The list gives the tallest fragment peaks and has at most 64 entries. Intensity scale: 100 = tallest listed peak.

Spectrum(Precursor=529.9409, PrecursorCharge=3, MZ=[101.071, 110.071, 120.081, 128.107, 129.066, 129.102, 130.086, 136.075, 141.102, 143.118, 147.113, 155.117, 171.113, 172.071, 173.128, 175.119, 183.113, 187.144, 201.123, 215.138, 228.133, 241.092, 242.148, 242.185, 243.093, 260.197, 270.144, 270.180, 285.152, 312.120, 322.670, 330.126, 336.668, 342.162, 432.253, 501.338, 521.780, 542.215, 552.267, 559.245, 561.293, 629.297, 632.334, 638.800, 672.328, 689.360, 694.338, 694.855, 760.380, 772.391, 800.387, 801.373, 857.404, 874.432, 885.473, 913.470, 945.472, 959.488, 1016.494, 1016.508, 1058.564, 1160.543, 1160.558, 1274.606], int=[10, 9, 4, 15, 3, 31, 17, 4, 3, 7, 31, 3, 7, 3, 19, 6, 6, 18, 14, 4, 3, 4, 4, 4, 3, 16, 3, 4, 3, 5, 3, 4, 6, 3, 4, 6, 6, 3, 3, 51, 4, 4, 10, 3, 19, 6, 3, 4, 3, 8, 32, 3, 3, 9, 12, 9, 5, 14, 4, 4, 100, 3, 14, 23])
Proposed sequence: VTINGSAANQAEREK (99%)
Theoretical neutral mass: 1586.8012 Da; Matched intensity: 34%; Cleavages seen: 12 of 14; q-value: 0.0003
Matched peaks:
mz,ion
101.071,imm(Q)
129.102,y1-H2O+
130.086,y1-NH3+
147.113,y1+
173.128,a2+
183.113,b2-H2O+
201.123,b2+
285.152,internal ING
432.253,y3+
552.267,y10++
561.293,y4+
629.297,y12-NH3++
632.334,y5+
694.338,y13++
760.380,y6+
857.404,y7-NH3+
874.432,y7+
945.472,y8+
1016.508,y9+
1160.558,y11+
1274.606,y12+

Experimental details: Proteins were proteolysed with trypsin. Instrument = Q Exactive. The peak lists were processed by MaxQuant, which moves fragments of known charge to their 1+ m/z.